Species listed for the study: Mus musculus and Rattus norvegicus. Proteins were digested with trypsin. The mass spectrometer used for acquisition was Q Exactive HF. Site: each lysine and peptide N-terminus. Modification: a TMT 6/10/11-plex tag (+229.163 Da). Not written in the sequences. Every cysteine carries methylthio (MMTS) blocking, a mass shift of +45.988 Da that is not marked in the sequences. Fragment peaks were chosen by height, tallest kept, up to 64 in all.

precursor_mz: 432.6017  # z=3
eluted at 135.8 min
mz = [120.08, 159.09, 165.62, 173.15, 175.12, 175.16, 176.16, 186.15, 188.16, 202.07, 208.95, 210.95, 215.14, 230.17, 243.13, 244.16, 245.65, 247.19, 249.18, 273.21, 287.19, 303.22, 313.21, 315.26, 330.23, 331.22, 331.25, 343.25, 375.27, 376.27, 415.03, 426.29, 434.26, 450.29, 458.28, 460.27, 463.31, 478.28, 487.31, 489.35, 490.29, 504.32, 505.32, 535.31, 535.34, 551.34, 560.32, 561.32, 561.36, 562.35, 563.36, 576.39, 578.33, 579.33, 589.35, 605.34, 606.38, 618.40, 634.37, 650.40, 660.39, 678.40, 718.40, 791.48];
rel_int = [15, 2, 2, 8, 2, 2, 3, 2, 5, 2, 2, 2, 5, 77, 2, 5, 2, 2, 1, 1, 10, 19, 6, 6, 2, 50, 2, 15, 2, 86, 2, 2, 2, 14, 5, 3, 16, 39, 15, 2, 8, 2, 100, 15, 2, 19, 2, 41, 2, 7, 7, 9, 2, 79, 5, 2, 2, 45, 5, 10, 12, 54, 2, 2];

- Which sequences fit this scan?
  TFTVIEK
Estimated probability: 99%

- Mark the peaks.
  imm F 120.08; internal IE-CO 215.14; whole tag 230.17; internal IE 243.13; y2-H2O²⁺ 244.16; a1 303.22; b1 331.22; y1 376.27; a2 450.29; b2-H2O 460.27; b2 478.28; y2-H2O 487.31; y2 505.32; a3 551.34; b3-H2O 561.32; b3 579.33; y3 618.40; a4 650.40; b4-H2O 660.39; b4 678.40; b5 791.48

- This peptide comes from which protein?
  Delta(3,5)-Delta(2,4)-dienoyl-CoA isomerase, mitochondrial (Ech1, O35459, Mus musculus), residues 151 to 157 (other genes whose proteins hold it: 1).

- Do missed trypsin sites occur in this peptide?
  It has none.

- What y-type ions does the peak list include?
  y1, y2 and y3.

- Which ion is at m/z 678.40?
  Assignment for m/z 678.40: b4, i.e. the first 4 residues (TFTV), charge 1+.